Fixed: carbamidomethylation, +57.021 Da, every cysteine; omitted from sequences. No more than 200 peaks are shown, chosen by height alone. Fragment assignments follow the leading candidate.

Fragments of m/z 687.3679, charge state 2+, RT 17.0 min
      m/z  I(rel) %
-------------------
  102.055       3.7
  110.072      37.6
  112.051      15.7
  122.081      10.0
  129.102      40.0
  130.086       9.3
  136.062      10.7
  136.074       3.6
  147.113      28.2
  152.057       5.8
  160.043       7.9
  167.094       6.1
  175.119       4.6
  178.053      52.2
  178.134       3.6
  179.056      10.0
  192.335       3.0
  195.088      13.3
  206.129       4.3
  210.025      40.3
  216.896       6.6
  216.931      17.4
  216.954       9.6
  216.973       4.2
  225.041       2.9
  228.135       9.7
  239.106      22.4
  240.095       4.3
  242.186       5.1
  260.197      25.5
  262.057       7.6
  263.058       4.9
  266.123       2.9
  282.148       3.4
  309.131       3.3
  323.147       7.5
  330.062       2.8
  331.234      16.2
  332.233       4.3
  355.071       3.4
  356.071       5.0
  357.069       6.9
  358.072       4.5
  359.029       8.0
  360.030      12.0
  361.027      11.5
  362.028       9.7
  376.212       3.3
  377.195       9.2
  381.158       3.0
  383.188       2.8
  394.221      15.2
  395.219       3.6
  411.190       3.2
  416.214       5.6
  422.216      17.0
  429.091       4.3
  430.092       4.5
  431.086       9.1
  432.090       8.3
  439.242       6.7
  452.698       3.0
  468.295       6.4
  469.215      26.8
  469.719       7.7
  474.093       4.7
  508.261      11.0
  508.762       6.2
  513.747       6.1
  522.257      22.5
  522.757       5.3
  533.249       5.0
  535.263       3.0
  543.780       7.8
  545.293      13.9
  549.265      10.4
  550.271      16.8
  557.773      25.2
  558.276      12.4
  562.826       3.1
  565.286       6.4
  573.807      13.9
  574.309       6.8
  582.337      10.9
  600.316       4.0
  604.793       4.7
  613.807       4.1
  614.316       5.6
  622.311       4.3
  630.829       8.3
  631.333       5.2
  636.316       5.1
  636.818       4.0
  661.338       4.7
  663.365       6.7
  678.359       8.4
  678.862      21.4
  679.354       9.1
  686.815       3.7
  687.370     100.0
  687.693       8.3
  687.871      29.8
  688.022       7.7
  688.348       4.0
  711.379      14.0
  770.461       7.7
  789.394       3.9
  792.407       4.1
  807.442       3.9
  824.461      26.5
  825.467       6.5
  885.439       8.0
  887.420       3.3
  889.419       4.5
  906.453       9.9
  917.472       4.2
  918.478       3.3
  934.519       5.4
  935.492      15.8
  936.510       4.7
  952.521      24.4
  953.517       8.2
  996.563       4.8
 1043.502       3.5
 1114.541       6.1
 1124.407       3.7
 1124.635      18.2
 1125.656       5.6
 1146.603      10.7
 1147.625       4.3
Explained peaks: 147.113: y1 +K, 260.197: y2 +L, 331.234: y3 +A, 468.295: y4 +H, 582.337: y5 +N, 711.379: y6 +E, 824.461: y7 +L, 952.521: y8 +Q, 545.293: y9++ +H, 1146.603: y10 +G, 573.807: y10++, 630.829: y11++ +N, 228.135: b2 +LN, 422.216: b4 +GH, 550.271: b5 +Q, 663.365: b6 +L, 792.407: b7 +E, 906.453: b8 +N, 1043.502: b9 +H, 522.257: b9++, 1114.541: b10 +A, 557.773: b10++, 614.316: b11++ +L, 129.102: y1-H2O, 130.086: y1-NH3, 242.186: y2-H2O, 807.442: y7-NH3, 934.519: y8-H2O, 935.492: y8-NH3, 565.286: y10-NH3++, 622.311: y11-NH3++, 533.249: b5-NH3, 889.419: b8-NH3, 513.747: b9-NH3++, 549.265: b10-NH3++, 394.221: a4, 678.359: parent-H2O++, 678.862: parent-NH3++, 687.370: parent++, 167.094: internal-GH-CO, 195.088: internal-GH, 266.123: internal-HQ, 309.131: internal-NGH, 323.147: internal-GHQ, 102.055: Imm-E, 110.072: Imm-H, 522.757: b9++ 13C, 558.276: b10++ 13C, 574.309: y10++ 13C, 631.333: y11++ 13C, 687.871: parent++ 13C, 825.467: y7 13C, 953.517: y8 13C
Likeliest peptide: LNGHQLENHALK (secure)
Modifications: none | Intensity explained: 55% | Cleavages seen: 11 of 11 | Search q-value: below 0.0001 | Protein: Insulin-like growth factor 2 mRNA-binding protein 1 (IGF2BP1, Q9NZI8) | Residues: 139-150 | Protein's organism: Homo sapiens | Precursor neutral mass: 1372.721 Da

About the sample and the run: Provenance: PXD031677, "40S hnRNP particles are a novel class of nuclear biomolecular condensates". The sample was prepared from Homo sapiens. Cleaved with trypsin.